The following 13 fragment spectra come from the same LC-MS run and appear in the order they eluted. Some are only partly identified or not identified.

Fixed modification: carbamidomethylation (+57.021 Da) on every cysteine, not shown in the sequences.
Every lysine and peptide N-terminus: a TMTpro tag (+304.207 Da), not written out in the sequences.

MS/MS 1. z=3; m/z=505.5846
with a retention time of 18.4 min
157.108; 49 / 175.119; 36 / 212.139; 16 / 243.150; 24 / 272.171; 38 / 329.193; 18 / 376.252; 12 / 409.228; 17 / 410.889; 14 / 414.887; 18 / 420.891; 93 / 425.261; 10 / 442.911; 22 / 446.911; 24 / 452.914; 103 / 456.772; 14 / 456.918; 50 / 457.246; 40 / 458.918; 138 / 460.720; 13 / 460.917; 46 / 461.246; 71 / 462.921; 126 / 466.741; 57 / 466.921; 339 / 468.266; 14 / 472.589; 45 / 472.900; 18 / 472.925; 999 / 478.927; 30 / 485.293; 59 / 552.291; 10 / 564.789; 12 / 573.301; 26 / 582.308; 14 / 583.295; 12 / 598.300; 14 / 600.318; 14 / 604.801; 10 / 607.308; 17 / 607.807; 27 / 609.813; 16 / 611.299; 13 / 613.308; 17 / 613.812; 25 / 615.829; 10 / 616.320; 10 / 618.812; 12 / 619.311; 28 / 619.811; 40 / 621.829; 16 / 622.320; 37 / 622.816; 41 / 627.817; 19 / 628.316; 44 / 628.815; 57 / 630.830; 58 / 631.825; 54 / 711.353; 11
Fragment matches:
- 175.119: y1 +R
- 272.171: y2 +P
- 485.293: y4 +GR
- 243.150: y4^2+
- 600.318: y5 +D
- 376.252: b1 +A
- 157.108: y1-H2O
- 468.266: y4-NH3
- 582.308: y5-H2O
- 583.295: y5-NH3
- 711.353: y6-H2O
- 409.228: b5-H3PO4^2+
- 466.741: b6-H3PO4^2+
- 573.301: b8-H3PO4^2+
- 621.829: b9-H3PO4^2+
- 472.925: parent-H3PO4^3+
Best hit: AS(+79.97)SREDGRPR 60% / ASS(+79.97)REDGRPR 40%
The site of the modification is ambiguous.

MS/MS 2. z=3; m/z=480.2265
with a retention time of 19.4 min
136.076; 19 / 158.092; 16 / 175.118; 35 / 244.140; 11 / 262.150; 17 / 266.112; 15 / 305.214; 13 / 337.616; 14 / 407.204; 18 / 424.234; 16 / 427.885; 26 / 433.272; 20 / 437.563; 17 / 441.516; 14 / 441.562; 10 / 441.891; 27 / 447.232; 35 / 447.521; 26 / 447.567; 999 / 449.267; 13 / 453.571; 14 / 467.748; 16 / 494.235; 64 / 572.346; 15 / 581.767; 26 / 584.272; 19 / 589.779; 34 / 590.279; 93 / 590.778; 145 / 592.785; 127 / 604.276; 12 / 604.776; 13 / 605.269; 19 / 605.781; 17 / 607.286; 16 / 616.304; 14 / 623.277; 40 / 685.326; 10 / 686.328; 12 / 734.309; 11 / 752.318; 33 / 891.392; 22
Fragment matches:
- 175.118: y1 +R
- 433.272: b1 +Q
- 424.234: b4^2+ +REE
- 467.748: b5^2+ +S
- 158.092: y1-NH3
- 244.140: y2-H3PO4
- 407.204: y3-H3PO4
- 494.235: y4-H3PO4
- 623.277: y5-H3PO4
- 752.318: y6-H3PO4
- 572.346: b2-NH3
- 447.567: parent-H3PO4^3+
- 136.076: imm(Y)
- 305.214: cleaved tag
Best hit: QREESYS(+79.97)R 85% / QREES(+79.97)YSR 10%
The site of the modification is ambiguous.

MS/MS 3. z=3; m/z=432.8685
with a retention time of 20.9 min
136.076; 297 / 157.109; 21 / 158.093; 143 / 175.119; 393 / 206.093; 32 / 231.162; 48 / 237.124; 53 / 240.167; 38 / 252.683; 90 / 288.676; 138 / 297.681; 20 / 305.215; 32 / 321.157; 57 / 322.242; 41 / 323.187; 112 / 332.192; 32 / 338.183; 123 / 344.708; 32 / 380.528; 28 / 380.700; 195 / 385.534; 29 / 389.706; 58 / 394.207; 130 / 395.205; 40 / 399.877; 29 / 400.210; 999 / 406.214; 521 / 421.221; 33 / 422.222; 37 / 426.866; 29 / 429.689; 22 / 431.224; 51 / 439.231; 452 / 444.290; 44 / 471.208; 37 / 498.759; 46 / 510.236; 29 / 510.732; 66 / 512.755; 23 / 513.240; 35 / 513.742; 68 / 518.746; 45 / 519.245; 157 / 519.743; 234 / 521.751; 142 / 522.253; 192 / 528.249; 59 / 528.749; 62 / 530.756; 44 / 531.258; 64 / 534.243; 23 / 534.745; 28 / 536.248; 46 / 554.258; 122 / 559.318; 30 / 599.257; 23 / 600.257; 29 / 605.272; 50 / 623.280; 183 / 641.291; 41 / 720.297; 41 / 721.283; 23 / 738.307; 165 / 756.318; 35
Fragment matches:
- 175.119: y1 +R
- 338.183: y2 +Y
- 439.231: y3 +T
- 554.258: y4 +D
- 231.162: b1^2+ +R
- 288.676: b2^2+ +D
- 429.689: b4^2+ +S(+79.97)D
- 157.109: y1-H2O
- 158.093: y1-NH3
- 321.157: y2-NH3
- 421.221: y3-H2O
- 536.248: y4-H2O
- 623.280: y5-H3PO4
- 738.307: y6-H3PO4
- 559.318: b2-NH3
- 323.187: b3-H3PO4^2+
- 380.700: b4-H3PO4^2+
- 431.224: b5-H3PO4^2+
- 471.208: b5-H2O^2+
- 512.755: b6-H3PO4^2+
- 400.210: parent-H3PO4^3+
- 426.866: parent-H2O^3+
- 136.076: imm(Y)
- 305.215: cleaved tag
Best hit: RDS(+79.97)DTYR 99%

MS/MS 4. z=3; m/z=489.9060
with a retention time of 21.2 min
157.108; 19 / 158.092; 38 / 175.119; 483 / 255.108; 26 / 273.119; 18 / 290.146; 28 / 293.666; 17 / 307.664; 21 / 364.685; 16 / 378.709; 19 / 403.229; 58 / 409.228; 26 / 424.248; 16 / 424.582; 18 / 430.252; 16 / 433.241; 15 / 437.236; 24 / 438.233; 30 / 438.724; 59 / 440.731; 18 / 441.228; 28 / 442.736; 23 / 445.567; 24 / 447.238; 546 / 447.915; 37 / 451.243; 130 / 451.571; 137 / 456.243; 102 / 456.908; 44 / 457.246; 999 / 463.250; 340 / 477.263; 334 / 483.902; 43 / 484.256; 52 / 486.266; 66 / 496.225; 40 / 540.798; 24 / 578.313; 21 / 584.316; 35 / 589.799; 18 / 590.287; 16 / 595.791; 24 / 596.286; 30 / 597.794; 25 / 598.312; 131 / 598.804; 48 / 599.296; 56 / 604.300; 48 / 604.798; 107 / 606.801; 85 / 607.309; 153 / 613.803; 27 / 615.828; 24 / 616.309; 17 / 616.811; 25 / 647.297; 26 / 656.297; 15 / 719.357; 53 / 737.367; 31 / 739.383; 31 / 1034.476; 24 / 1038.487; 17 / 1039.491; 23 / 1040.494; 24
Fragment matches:
- 175.119: y1 +R
- 290.146: y2 +D
- 403.229: y3 +L
- 496.225: y7^2+
- 477.263: b2 +GD
- 307.664: b3^2+ +H
- 364.685: b4^2+ +N
- 442.736: b5^2+ +R
- 647.297: b8^2+ +T(+79.97)LD
- 157.108: y1-H2O
- 158.092: y1-NH3
- 273.119: y2-NH3
- 486.266: y4-H3PO4
- 378.709: y6-H3PO4^2+
- 447.238: y7-H3PO4^2+
- 484.256: b6-H3PO4^2+
- 540.798: b7-H3PO4^2+
- 598.312: b8-H3PO4^2+
- 457.246: parent-H3PO4^3+
- 483.902: parent-H2O^3+
Best hit: GDHNRT(+79.97)LDR 99%

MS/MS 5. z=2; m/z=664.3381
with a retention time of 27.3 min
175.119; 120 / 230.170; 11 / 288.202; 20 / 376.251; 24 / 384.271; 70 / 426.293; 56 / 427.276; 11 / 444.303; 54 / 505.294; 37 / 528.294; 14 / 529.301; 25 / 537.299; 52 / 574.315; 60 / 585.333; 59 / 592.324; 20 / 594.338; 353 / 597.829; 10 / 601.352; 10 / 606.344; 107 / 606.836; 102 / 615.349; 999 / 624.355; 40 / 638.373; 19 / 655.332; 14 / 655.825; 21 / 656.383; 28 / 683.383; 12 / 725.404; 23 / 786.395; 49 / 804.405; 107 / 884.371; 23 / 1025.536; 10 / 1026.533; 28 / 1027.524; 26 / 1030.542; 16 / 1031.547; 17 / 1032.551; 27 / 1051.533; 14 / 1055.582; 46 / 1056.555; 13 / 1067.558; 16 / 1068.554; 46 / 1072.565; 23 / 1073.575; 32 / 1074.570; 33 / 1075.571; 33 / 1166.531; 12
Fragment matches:
- 175.119: y1 +R
- 444.303: y3 +LR
- 656.383: y5 +PD
- 376.251: b1 +A
- 505.294: b2 +E
- 884.371: b5 +S(+79.97)PD
- 426.293: y3-H2O
- 427.276: y3-NH3
- 638.373: y5-H2O
- 725.404: y6-H3PO4
- 574.315: b3-H3PO4
- 786.395: b5-H3PO4
- 1055.582: b7-H3PO4
- 528.294: b7-H3PO4^2+
- 615.349: parent-H3PO4^2+
- 655.332: parent-H2O^2+
- 655.825: parent-NH3^2+
Best hit: AES(+79.97)PDLRR 99%

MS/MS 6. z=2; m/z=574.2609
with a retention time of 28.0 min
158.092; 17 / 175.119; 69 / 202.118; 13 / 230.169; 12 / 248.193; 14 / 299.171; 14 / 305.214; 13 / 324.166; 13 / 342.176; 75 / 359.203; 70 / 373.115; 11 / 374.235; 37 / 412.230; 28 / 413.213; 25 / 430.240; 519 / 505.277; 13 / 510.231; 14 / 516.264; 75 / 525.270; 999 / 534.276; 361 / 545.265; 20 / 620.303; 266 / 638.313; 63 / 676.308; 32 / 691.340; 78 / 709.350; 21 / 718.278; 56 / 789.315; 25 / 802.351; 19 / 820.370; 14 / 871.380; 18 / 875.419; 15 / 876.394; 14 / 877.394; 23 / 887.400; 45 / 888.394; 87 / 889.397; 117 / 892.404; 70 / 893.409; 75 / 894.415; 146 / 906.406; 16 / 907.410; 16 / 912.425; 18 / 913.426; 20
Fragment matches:
- 175.119: y1 +R
- 359.203: y3 +PS
- 430.240: y4 +A
- 545.265: y5 +D
- 676.308: y6 +M
- 718.278: b3 +S(+79.97)MD
- 789.315: b4 +A
- 158.092: y1-NH3
- 342.176: y3-NH3
- 412.230: y4-H2O
- 413.213: y4-NH3
- 505.277: b2-H3PO4
- 620.303: b3-H3PO4
- 691.340: b4-H3PO4
- 875.419: b6-H3PO4
- 525.270: parent-H3PO4^2+
- 305.214: cleaved tag
Best hit: S(+79.97)MDAPSR 99%

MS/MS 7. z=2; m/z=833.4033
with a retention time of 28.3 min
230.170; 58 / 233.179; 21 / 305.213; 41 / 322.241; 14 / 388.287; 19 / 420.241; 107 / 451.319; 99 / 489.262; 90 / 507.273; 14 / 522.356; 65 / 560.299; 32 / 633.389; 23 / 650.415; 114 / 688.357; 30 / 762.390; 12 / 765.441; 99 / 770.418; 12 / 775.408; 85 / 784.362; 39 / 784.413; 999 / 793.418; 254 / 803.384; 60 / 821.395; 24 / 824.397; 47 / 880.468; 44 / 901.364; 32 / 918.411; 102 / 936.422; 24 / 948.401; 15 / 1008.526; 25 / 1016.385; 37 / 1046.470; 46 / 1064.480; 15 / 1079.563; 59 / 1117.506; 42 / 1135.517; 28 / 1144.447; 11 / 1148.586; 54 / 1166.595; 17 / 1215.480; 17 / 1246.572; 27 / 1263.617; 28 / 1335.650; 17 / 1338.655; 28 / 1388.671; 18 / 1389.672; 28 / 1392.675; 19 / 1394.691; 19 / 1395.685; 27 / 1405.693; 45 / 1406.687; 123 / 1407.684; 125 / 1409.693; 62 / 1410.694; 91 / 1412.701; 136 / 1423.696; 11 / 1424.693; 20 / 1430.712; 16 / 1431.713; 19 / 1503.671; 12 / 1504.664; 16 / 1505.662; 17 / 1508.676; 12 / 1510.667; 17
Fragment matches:
- 451.319: y1 +K
- 522.356: y2 +A
- 650.415: y3 +Q
- 765.441: y4 +D
- 880.468: y5 +D
- 1008.526: y6 +Q
- 1079.563: y7 +A
- 1246.572: y8 +S(+79.97)
- 420.241: b1 +D
- 901.364: b5
- 1016.385: b6 +D
- 1144.447: b7 +Q
- 1215.480: b8 +A
- 633.389: y3-NH3
- 1148.586: y8-H3PO4
- 489.262: b2-H3PO4
- 560.299: b3-H3PO4
- 688.357: b4-H3PO4
- 803.384: b5-H3PO4
- 918.411: b6-H3PO4
- 1046.470: b7-H3PO4
- 1117.506: b8-H3PO4
- 784.413: parent-H3PO4^2+
- 824.397: parent-H2O^2+
- 305.213: cleaved tag
Best hit: DS(+79.97)AQDDQAK 99%

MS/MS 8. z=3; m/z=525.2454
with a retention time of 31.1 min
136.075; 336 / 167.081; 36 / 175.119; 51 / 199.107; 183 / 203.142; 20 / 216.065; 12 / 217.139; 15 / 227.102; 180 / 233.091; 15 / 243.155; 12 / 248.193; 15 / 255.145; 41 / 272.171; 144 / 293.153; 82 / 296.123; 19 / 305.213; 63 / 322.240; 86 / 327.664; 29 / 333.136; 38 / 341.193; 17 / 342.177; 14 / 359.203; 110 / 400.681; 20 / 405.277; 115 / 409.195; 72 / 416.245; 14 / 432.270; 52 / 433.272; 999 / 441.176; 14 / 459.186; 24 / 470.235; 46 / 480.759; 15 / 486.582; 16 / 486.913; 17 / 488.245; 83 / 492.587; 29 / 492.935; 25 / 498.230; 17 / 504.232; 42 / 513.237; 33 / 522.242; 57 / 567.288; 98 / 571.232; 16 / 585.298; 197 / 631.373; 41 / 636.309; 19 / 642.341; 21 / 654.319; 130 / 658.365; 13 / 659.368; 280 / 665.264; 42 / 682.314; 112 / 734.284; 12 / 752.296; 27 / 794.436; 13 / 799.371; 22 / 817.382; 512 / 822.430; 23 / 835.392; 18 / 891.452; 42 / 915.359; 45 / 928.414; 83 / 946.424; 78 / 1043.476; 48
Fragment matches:
- 175.119: y1 +R
- 272.171: y2 +P
- 359.203: y3 +S
- 488.245: y4 +E
- 585.298: y5 +P
- 293.153: y5^2+
- 752.296: y6 +S(+79.97)
- 915.359: y7 +Y
- 571.232: y9^2+ +PE
- 433.272: b1 +Q
- 659.368: b3 +PE
- 822.430: b4 +Y
- 255.145: y2-NH3
- 341.193: y3-H2O
- 342.177: y3-NH3
- 470.235: y4-H2O
- 567.288: y5-H2O
- 654.319: y6-H3PO4
- 734.284: y6-H2O
- 327.664: y6-H3PO4^2+
- 817.382: y7-H3PO4
- 409.195: y7-H3PO4^2+
- 946.424: y8-H3PO4
- 1043.476: y9-H3PO4
- 522.242: y9-H3PO4^2+
- 642.341: b3-NH3
- 891.452: b5-H3PO4
- 405.277: a1
- 631.373: a3
- 794.436: a4
- 492.587: parent-H3PO4^3+
- 199.107: int(PE-CO)
- 227.102: int(PE)
- 136.075: imm(Y)
- 305.213: cleaved tag
Best hit: QPEYS(+79.97)PESPR 99%

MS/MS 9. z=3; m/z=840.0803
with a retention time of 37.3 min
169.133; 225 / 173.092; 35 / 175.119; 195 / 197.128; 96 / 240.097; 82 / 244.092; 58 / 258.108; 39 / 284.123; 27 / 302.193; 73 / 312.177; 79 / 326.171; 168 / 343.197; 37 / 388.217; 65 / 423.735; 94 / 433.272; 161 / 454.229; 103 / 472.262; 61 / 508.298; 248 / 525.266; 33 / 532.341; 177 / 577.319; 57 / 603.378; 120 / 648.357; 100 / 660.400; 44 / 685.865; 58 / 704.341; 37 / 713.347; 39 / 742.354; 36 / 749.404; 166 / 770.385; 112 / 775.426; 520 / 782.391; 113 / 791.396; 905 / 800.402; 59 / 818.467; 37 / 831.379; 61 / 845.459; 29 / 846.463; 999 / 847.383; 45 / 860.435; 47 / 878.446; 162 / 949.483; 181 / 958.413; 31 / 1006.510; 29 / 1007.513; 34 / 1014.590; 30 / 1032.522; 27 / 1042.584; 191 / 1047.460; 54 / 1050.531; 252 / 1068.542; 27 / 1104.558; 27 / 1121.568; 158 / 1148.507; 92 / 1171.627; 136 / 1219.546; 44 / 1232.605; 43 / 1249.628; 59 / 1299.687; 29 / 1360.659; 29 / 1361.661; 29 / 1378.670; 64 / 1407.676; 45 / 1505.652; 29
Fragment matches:
- 175.119: y1 +R
- 312.177: y2 +H
- 508.298: y4 +PV
- 847.383: y7 +TAS(+79.97)
- 1047.460: y9 +AE
- 1148.507: y10 +T
- 1219.546: y11 +A
- 433.272: b1 +Q
- 532.341: b2 +V
- 603.378: b3 +A
- 660.400: b4 +G
- 775.426: b5 +D
- 846.463: b6 +A
- 1042.584: b8 +PV
- 1171.627: b9 +E
- 1299.687: b10 +Q
- 577.319: y5-H3PO4
- 648.357: y6-H3PO4
- 749.404: y7-H3PO4
- 878.446: y8-H3PO4
- 949.483: y9-H3PO4
- 1050.531: y10-H3PO4
- 1121.568: y11-H3PO4
- 1249.628: y12-H3PO4
- 1378.670: y13-H3PO4
- 818.467: a6
- 1014.590: a8
- 169.133: int(PV-CO)
- 173.092: int(AT)
- 197.128: int(PV)
- 240.097: int(EQ-H2O)
- 244.092: int(AGD)
- 258.108: int(EQ)
- 284.123: int(DAP)
- 326.171: int(PVE)
- 454.229: int(PVEQ)
- 525.266: int(PVEQA)
Best hit: QVAGDAPVEQATAETAS(+79.97)PVHR 99%

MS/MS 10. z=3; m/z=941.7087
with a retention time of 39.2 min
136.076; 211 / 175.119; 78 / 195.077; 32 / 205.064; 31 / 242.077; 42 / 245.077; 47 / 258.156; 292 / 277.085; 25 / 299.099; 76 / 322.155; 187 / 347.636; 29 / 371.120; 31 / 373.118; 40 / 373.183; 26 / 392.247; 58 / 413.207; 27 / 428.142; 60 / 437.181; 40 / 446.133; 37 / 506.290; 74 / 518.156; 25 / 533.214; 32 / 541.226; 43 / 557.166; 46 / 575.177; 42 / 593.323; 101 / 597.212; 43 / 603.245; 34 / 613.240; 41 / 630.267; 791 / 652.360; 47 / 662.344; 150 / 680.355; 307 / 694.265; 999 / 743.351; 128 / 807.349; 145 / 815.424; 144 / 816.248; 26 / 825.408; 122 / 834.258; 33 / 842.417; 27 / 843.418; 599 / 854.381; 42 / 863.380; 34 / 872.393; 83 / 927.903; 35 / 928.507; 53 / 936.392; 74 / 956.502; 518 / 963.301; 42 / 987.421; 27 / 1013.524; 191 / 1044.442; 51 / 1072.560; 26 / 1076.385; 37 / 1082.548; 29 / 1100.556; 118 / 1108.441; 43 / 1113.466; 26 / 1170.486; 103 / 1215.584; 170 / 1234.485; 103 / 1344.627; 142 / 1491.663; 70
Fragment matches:
- 175.119: y1 +R
- 322.155: y2 +M(+15.99)
- 437.181: y3 +D
- 597.212: y4 +C
- 694.265: y5 +P
- 347.636: y5^2+
- 807.349: y6 +L
- 936.392: y7 +E
- 1108.441: y9 +GD
- 392.247: b1 +S
- 506.290: b2 +N
- 593.323: b3 +S
- 680.355: b4 +S
- 843.418: b5 +Y
- 956.502: b6 +L
- 1013.524: b7 +G
- 1100.556: b8 +S
- 1215.584: b9 +D
- 1344.627: b10 +E
- 1491.663: b11 +M(+15.99)
- 258.156: y2-CH4SO
- 373.183: y3-CH4SO
- 533.214: y4-CH4SO
- 630.267: y5-CH4SO
- 743.351: y6-CH4SO
- 872.393: y7-CH4SO
- 987.421: y8-CH4SO
- 1044.442: y9-CH4SO
- 1234.485: y11-H3PO4
- 662.344: b4-H2O
- 825.408: b5-H2O
- 1082.548: b8-H2O
- 652.360: a4
- 815.424: a5
- 928.507: a6
- 1072.560: a8
- 205.064: int(M(+15.99)G)
- 245.077: int(DE)
- 277.085: int(EM(+15.99))
- 373.118: int(PCD)
- 136.076: imm(Y)
Best hit: SNSSYLGSDEM(+15.99)GS(+79.97)GDELPCDM(+15.99)R 99%

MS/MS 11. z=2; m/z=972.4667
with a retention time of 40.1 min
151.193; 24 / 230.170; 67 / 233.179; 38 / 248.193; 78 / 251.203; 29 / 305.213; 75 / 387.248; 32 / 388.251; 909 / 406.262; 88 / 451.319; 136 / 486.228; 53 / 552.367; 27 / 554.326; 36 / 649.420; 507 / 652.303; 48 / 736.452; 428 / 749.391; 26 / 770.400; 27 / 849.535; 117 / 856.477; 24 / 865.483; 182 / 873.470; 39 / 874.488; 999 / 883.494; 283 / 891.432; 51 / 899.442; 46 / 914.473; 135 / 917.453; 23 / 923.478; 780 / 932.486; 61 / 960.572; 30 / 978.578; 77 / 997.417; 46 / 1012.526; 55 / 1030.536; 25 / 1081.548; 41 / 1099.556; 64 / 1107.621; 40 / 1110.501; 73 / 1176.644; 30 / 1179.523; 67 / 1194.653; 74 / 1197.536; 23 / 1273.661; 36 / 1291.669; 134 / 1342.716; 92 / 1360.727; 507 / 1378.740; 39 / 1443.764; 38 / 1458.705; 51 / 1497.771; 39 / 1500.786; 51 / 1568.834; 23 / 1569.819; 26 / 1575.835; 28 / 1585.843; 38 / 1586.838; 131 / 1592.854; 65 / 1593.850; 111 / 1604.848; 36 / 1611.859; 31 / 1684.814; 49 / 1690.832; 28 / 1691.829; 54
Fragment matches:
- 451.319: y1 +K
- 552.367: y2 +T
- 649.420: y3 +P
- 736.452: y4 +S
- 849.535: y5 +I
- 978.578: y6 +E
- 1107.621: y7 +E
- 1194.653: y8 +S
- 1458.705: y10 +PS(+79.97)
- 486.228: b1 +T(+79.97)
- 960.572: y6-H2O
- 1176.644: y8-H2O
- 1360.727: y10-H3PO4
- 652.303: b3-H3PO4
- 997.417: b6-H3PO4
- 1110.501: b7-H3PO4
- 1197.536: b8-H3PO4
- 923.478: parent-H3PO4^2+
- 305.213: cleaved tag
Best hit: T(+79.97)PS(+79.97)SEEISPTK 98%

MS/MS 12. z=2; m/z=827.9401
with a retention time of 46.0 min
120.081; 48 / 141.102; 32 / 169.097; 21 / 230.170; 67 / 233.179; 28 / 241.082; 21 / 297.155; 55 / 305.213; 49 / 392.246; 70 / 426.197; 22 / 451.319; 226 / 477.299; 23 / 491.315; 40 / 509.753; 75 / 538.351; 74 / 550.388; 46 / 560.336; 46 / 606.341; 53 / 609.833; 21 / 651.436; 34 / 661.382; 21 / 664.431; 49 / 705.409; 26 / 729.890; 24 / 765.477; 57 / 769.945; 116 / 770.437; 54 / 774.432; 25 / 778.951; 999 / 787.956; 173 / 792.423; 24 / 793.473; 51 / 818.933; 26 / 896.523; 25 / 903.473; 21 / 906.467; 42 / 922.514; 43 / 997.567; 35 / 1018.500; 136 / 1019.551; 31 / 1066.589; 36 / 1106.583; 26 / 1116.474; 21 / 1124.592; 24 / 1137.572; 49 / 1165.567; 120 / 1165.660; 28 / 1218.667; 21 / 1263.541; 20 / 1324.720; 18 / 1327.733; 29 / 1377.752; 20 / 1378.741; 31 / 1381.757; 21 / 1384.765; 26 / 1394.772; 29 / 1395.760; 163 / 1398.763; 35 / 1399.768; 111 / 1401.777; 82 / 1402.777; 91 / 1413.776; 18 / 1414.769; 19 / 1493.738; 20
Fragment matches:
- 451.319: y1 +K
- 538.351: y2 +S
- 651.436: y3 +L
- 765.477: y4 +N
- 896.523: y5 +M
- 997.567: y6 +T
- 392.246: b1 +S
- 491.315: b2 +V
- 1066.589: y7-H3PO4
- 1165.660: y8-H3PO4
- 560.336: b3-H3PO4
- 661.382: b4-H3PO4
- 792.423: b5-H3PO4
- 906.467: b6-H3PO4
- 1019.551: b7-H3PO4
- 1106.583: b8-H3PO4
- 778.951: parent-H3PO4^2+
- 818.933: parent-H2O^2+
- 305.213: cleaved tag
Best hit: SVS(+79.97)TMNLSK 98%

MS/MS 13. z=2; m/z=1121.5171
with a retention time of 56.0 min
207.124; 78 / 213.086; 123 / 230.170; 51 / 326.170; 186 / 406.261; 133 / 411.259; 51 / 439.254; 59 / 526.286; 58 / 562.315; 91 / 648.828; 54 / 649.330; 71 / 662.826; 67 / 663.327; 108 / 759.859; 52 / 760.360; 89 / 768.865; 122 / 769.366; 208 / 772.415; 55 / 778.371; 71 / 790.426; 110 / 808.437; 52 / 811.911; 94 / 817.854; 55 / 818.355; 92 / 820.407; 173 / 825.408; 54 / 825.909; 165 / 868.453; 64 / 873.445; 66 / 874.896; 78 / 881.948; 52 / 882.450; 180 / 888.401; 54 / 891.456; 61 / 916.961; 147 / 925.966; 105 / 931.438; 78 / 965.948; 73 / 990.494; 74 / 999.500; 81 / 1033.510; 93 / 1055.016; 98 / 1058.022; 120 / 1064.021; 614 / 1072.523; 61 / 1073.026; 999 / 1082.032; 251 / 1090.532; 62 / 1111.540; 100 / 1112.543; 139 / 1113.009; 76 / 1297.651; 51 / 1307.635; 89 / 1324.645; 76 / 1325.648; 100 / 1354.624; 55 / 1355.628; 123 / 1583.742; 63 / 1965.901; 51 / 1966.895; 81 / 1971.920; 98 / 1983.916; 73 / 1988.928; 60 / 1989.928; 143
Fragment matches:
- 820.407: y7
- 1111.540: y10 +GPH
- 1354.624: y12 +NE
- 406.261: b1 +T
- 888.401: b5
- 817.854: b12^2+
- 562.315: b3-H3PO4
- 790.426: b5-H3PO4
- 1033.510: b7-H3PO4
- 1090.532: b8-H3PO4
- 1324.645: b10-H3PO4
- 662.826: b10-H3PO4^2+
- 768.865: b12-H3PO4^2+
- 825.408: b13-H3PO4^2+
- 881.948: b14-H3PO4^2+
- 965.948: b15-NH3^2+
- 1072.523: parent-H3PO4^2+
- 1113.009: parent-NH3^2+
- 326.170: int(PDL)
- 439.254: int(PDLL)
- 526.286: int(PDLLS)
- 663.327: b10-H3PO4^2+ iso1
- 769.366: b12-H3PO4^2+ iso1
- 818.355: b12^2+ iso1
- 1325.648: b10-H3PO4 iso1
Best hit: TSS(+79.97)LDNEGPHPDLLSFE 65% / TS(+79.97)SLDNEGPHPDLLSFE 35%
The site of the modification is ambiguous.

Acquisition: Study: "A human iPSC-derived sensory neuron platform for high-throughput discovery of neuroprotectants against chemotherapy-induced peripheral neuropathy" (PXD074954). The sample derives from Homo sapiens. Proteolysis was carried out with trypsin. Instrument: Orbitrap Ascend, HCD.